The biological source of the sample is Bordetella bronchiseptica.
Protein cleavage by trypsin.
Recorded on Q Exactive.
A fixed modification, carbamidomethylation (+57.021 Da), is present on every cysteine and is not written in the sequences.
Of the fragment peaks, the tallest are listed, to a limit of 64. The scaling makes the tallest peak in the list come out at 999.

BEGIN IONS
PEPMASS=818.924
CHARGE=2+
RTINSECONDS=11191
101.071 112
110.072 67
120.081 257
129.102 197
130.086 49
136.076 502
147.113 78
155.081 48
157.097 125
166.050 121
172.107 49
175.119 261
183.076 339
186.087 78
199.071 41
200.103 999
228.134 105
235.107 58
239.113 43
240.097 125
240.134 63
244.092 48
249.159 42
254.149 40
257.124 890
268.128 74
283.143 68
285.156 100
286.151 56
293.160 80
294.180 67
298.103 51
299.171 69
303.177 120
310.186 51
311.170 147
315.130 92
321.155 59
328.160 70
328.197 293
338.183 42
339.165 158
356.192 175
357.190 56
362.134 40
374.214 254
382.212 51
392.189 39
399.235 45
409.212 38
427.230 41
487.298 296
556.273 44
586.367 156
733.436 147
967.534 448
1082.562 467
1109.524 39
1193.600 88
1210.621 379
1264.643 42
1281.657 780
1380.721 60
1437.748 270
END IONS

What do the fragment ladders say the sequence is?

In neutral form, the 2+ precursor at m/z 818.924 has a mass of 1635.833 Da.

y ions: C-terminus first, starting mass water plus a proton (19.018):
y1 175.119: +156.101 = R
y2 303.177: +128.058 = Q
y3 374.214: +71.037 = A
y4 487.298: +113.084 = L/I
y5 586.367: +99.069 = V
y6 733.436: +147.069 = F
y8 967.534: +234.098 = possibly A + Y, or F + S, or H + P
y9 1082.562: +115.028 = D
y10 1210.621: +128.059 = Q
y11 1281.657: +71.036 = A
y12 1380.721: +99.064 = V
y13 1437.748: +57.027 = G
From the final y ion to the full peptide (MH+): 199.09 = possibly A + Q

In the b series, reading runs from the N-terminus and begins at a proton (1.007):
b2 200.103: +199.096 = possibly A + Q
b3 257.124: +57.021 = G
b4 356.192: +99.068 = V
b5 427.230: +71.038 = A

Sequence with mass gaps: <199.096>GVAQD<234.098>FVLAQR. L is written for L/I.

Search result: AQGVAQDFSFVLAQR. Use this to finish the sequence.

199.096 Da is AQ, whose residues add up to 199.096.
234.098 Da is FS, whose residues add up to 234.100.
Whole peptide: calculated 1635.837 Da, measured 1635.833.

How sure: 99%
Ions assigned: 101.071 = Q immonium; 120.081 = F immonium; 129.102 = int(GV-CO); 157.097 = int(GV); 172.107 = a(2); 175.119 = y(1); 183.076 = b(2)-NH3; 186.087 = int(QG); 200.103 = b(2); 228.134 = int(GVA); 235.107 = int(FS); 239.113 = b(3)-H2O; 240.097 = b(3)-NH3; 244.092 = int(QD); 257.124 = b(3); 285.156 = int(QGV); 286.151 = y(2)-NH3; 299.171 = int(VAQ); 303.177 = y(2); 315.130 = int(AQD); 328.197 = a(4); 338.183 = b(4)-H2O; 339.165 = b(4)-NH3; 356.192 = b(4); 357.190 = y(3)-NH3; 374.214 = y(3); 399.235 = a(5); 427.230 = b(5); 487.298 = y(4); 586.367 = y(5); 733.436 = y(6); 967.534 = y(8); 1082.562 = y(9); 1193.600 = y(10)-NH3; 1210.621 = y(10); 1281.657 = y(11); 1380.721 = y(12); 1437.748 = y(13)